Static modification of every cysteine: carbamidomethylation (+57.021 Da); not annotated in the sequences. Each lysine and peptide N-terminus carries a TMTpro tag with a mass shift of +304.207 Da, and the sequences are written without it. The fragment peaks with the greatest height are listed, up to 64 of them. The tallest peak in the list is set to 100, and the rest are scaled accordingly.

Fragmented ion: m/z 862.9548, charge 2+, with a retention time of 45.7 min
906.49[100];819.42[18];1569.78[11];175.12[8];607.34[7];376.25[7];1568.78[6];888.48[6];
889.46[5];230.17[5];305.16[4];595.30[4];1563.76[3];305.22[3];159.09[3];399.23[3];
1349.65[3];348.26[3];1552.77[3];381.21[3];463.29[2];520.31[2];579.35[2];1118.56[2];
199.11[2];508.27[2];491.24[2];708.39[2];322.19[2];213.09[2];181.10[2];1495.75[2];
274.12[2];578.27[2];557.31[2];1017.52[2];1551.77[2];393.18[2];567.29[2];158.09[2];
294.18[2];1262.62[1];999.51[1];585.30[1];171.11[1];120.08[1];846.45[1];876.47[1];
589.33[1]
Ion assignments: 175.12 = y1 +R, 322.19 = y2 +F, 508.27 = y3 +W, 595.30 = y4 +S, 708.39 = y5 +I, 906.49 = y7 +PT, 1118.56 = y9 +PD, 1262.62 = y11 +GS, 1349.65 = y12 +S, 376.25 = b1 +A, 463.29 = b2 +S, 520.31 = b3 +G, 607.34 = b4 +S, 819.42 = b6 +PD, 1017.52 = b8 +PT, 158.09 = y1-NH3, 305.16 = y2-NH3, 491.24 = y3-NH3, 578.27 = y4-NH3, 888.48 = y7-H2O, 889.46 = y7-NH3, 589.33 = b4-H2O, 999.51 = b8-H2O, 348.26 = a1, 579.35 = a4, 171.11 = int. PT-CO, 181.10 = int. PT-H2O, 199.11 = int. PT, 213.09 = int. PD, 274.12 = int. SW, 399.23 = int. PTIS, 585.30 = int. PTISW, 120.08 = imm(F), 159.09 = imm(W), 305.22 = intact tag
Leading candidate: ASGSPDPTISWFR
Posterior probability: 0.99
Mods: only the fixed ones
Formula: C72[13C]7H118N18[15N]2O23
Mass error: +5.6 ppm
Share of listed intensity explained: 83%
Bond coverage: 10 of 12
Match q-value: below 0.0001
Source protein: Neural cell adhesion molecule 2 (Ncam2, O35136)
Species: Mus musculus
Order not shown by the fragments: P5-D6, P7-T8

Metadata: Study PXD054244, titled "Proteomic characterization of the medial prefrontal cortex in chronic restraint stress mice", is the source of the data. Sampled organism(s): Mus musculus. The sample: material: medial prefrontal cortex. The digest was prepared with trypsin. MS used: Orbitrap Fusion Lumos.